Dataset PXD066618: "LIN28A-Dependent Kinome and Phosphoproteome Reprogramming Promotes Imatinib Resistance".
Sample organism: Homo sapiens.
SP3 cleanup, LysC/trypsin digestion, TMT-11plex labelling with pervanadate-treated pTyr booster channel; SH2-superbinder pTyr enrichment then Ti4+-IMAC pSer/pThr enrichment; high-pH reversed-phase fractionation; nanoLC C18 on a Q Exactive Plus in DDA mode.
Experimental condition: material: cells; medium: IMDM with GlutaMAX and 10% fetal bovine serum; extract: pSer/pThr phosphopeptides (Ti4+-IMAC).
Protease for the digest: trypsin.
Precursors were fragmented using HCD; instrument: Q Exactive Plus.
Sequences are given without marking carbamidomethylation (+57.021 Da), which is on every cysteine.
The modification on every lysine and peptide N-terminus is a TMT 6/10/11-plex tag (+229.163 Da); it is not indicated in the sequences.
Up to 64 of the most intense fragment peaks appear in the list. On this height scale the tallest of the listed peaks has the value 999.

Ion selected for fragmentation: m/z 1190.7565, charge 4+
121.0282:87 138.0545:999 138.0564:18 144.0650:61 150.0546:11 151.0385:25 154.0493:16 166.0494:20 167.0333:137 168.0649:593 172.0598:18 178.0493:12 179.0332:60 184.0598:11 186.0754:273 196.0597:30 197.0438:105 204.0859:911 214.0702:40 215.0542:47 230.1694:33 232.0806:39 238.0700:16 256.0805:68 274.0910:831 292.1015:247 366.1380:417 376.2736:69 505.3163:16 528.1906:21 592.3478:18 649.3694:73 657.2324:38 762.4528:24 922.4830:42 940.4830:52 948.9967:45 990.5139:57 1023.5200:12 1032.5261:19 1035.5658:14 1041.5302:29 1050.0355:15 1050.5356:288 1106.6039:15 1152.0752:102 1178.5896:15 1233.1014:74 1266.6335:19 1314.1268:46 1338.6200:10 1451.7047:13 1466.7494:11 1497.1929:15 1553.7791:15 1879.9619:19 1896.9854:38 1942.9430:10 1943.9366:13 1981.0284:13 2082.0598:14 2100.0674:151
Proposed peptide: N(HexNAc5Hex6NeuAc3)SSLCALCIGSEK via the M+2 peak 0.90
PTMs: an N-glycan of composition HexNAc5Hex6NeuAc3 on N1
Chemical formula: C182[13C]8H315N27[15N]2O105S2
Theoretical neutral mass: 4756.9851 Da
Intensity explained: 84%
Bond coverage: 11 of 12
From protein: Serotransferrin (TF, Q29443)
Neutral mass: 4758.997 Da (M+2 peak)
Assigned peaks:
376.2736 y1
505.3163 y2
592.3478 y3
649.3694 y4
762.4528 y5
922.4830 y6
1035.5658 y7
1106.6039 y8
1266.6335 y9
1466.7494 y11
1553.7791 y12
138.0545 oxonium HexNAc fragment
144.0650 oxonium HexNAc fragment
168.0649 oxonium HexNAc-2H2O
186.0754 oxonium HexNAc-H2O
204.0859 oxonium HexNAc
274.0910 oxonium NeuAc-H2O
292.1015 oxonium NeuAc
366.1380 oxonium HexHexNAc
528.1906 oxonium Hex2HexNAc
657.2324 oxonium HexHexNAcNeuAc
948.9967 Y0^2
1050.5356 Y1^2
1152.0752 Y2^2
1233.1014 Y3^2
1314.1268 Y4^2
1896.9854 Y0
2100.0674 Y1
230.1694 intact tag